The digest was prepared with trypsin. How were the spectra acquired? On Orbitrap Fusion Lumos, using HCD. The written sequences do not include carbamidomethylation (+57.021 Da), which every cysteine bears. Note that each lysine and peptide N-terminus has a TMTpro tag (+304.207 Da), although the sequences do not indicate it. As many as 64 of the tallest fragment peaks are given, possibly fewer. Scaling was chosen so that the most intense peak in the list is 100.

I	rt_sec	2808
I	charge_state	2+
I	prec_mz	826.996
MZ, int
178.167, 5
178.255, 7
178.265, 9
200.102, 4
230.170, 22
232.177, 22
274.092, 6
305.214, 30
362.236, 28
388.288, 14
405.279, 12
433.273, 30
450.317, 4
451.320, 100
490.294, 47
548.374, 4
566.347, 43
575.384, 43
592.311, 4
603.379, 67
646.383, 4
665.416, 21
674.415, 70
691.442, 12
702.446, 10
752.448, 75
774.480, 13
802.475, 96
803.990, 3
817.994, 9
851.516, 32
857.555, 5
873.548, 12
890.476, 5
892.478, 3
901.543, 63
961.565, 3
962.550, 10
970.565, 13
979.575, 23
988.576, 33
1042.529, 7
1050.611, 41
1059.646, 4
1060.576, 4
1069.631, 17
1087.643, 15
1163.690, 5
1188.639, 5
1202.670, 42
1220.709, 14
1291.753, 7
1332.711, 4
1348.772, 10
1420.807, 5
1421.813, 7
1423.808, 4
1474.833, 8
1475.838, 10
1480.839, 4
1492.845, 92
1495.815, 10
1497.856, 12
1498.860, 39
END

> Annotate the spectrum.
{"200.102": "int. AQ", "305.214": "whole tag", "362.236": "b_1", "405.279": "a_2", "433.273": "b_2", "451.320": "y_1", "490.294": "b_3", "566.347": "y_2", "575.384": "a_4", "603.379": "b_4", "646.383": "y_10²⁺", "665.416": "y_3", "674.415": "b_5", "752.448": "y_4", "774.480": "a_6", "802.475": "b_6", "817.994": "precursor-H2O²⁺", "851.516": "y_5", "873.548": "a_7", "901.543": "b_7", "961.565": "y_6-H2O", "962.550": "y_6-NH3", "970.565": "b_8-H2O", "979.575": "y_6", "988.576": "b_8", "1050.611": "y_7", "1059.646": "a_9", "1069.631": "b_9-H2O", "1087.643": "b_9", "1163.690": "y_8", "1202.670": "b_10", "1220.709": "y_9", "1291.753": "y_10"}

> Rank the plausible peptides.
GAGIAQVSVDK 99%

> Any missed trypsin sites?
It has none.

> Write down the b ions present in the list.
b1, b2, b3, b4, b5, b6, b7, b8, b9 and b10.

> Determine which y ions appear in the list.
y1, y2, y3, y4, y5, y6, y7, y8, y9 and y10.